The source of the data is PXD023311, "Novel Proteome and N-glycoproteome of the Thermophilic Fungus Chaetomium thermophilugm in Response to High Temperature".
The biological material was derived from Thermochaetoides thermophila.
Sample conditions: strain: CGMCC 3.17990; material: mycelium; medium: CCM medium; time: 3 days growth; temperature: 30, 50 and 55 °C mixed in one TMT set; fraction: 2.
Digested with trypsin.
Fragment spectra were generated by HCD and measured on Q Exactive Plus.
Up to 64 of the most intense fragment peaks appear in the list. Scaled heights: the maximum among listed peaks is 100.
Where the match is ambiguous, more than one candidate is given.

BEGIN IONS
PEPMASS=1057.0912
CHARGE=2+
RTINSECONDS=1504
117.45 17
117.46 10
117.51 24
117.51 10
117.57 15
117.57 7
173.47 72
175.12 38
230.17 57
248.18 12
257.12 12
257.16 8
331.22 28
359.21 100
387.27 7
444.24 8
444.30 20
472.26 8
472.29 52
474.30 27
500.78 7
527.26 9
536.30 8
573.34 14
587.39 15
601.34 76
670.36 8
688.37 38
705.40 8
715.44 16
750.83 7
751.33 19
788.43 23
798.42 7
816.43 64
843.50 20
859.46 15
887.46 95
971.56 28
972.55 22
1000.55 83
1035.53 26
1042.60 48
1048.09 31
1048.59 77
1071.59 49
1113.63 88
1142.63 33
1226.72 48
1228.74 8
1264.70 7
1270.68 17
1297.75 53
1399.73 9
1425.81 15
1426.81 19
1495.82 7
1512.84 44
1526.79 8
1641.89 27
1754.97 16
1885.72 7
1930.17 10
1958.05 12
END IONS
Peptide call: (tmt)-EIESQAIAAQQQISLVR
Match probability: 0.99
Molecular formula: C88[13C]4H158N25[15N]O30
Matched intensity: 81%
Backbone bonds with an ion: 15 of 16
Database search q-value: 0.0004
Protein: Uncharacterized protein (CTHT_0003040, G0RZI1)
Organism: Chaetomium thermophilum
Stretches of unproven order: L15-V16
Labelled peaks: 175.12 -> y1, 230.17 -> tag ion, 257.12 -> internal QQ, 257.16 -> y2-NH3, 331.22 -> a1, 359.21 -> b1, 387.27 -> y3, 444.30 -> a2, 472.29 -> b2, 474.30 -> y4, 573.34 -> a3, 587.39 -> y5, 601.34 -> b3, 670.36 -> b4-H2O, 688.37 -> b4, 715.44 -> y6, 788.43 -> a5, 798.42 -> b5-H2O, 816.43 -> b5, 843.50 -> y7, 887.46 -> b6, 971.56 -> y8, 972.55 -> a7, 1000.55 -> b7, 1042.60 -> y9, 1048.09 -> precursor-H2O^2+, 1048.59 -> precursor-NH3^2+, 1071.59 -> b8, 1113.63 -> y10, 1142.63 -> b9, 1226.72 -> y11, 1270.68 -> b10, 1297.75 -> y12, 1425.81 -> y13, 1426.81 -> y13 M+1, 1495.82 -> y14-NH3, 1512.84 -> y14, 1526.79 -> b12, 1641.89 -> y15, 1754.97 -> y16